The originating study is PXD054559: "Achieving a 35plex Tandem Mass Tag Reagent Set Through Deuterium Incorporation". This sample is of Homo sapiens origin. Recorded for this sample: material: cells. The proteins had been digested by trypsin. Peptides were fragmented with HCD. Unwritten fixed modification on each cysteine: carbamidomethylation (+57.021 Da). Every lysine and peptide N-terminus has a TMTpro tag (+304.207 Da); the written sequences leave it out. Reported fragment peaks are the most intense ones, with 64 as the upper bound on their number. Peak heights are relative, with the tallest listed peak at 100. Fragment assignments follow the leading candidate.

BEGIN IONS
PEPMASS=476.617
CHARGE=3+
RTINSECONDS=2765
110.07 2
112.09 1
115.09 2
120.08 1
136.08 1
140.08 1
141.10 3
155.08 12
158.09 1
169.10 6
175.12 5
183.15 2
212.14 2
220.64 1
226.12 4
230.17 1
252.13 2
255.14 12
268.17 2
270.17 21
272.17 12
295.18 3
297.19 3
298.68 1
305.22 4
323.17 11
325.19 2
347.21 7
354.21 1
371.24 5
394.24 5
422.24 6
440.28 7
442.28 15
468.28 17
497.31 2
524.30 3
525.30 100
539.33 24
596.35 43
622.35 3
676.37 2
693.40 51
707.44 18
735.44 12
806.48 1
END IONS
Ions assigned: 175.12: y1, 272.17: y2, 371.24: y3, 442.28: y4, 539.33: y5, 270.17: y5++, 596.35: y6, 298.68: y6++, 693.40: y7, 347.21: y7++, 806.48: y8, 468.28: b1, 525.30: b2, 622.35: b3, 735.44: b4, 158.09: y1-NH3, 255.14: y2-NH3, 354.21: y3-NH3, 676.37: y7-NH3, 440.28: a1, 497.31: a2, 707.44: a4, 141.10: int(PA-CO), 155.08: int(GP), 169.10: int(PA), 226.12: int(GPA), 252.13: int(PGP), 268.17: int(GPL), 323.17: int(PGPA), 325.19: int(GPAV), 422.24: int(PGPAV), 112.09: immonium R-NH3, 136.08: immonium Y, 305.22: tag ion
Matches:
* YGPLPGPAVPR: 99%
Cleavages seen: 10 of 10
Protein: Protein transport protein Sec16A (SEC16A, O15027)